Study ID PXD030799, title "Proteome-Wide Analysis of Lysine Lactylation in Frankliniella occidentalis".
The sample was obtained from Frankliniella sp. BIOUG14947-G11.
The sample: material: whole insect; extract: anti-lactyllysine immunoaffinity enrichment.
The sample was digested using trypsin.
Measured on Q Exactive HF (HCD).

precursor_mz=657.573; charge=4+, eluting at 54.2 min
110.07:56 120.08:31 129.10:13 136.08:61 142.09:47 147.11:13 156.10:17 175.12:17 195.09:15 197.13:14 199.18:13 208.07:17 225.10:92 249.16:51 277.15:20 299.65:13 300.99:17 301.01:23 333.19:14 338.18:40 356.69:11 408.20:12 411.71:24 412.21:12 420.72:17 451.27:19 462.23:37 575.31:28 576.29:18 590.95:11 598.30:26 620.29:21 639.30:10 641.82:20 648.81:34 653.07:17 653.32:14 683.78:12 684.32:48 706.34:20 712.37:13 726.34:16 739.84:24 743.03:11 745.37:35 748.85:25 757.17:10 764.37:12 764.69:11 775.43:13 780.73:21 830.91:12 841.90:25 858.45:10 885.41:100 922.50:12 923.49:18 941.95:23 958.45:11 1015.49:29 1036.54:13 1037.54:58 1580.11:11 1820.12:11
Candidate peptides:
1. SHLLM(ox)FLSK(cm)EAGHFDQHLESAR (75%)
Neutral mass: 2626.263 Da
Interpreted peaks:
  110.07 imm(H)
  120.08 imm(F)
  175.12 y1+
  195.09 int(GH)
  225.10 b2+
  299.65 b5++
  333.19 y3+
  338.18 b3+
  356.69 y6++
  408.20 int(LM(ox)F)
  411.71 y7-H2O++
  412.21 y7-NH3++
  420.72 y7++
  451.27 b4+
  462.23 y4+
  575.31 y5+
  598.30 b5+
  620.29 y10++
  648.81 y11++
  653.07 precursor-H2O++++
  653.32 precursor-NH3++++
  684.32 y12++
  712.37 y6+
  726.34 y18+++
  739.84 y13-H2O++
  745.37 b6+
  748.85 y13++
  841.90 y14++
  858.45 b7+
  885.41 y15++
  941.95 y16++
  958.45 b16++
  1015.49 y17++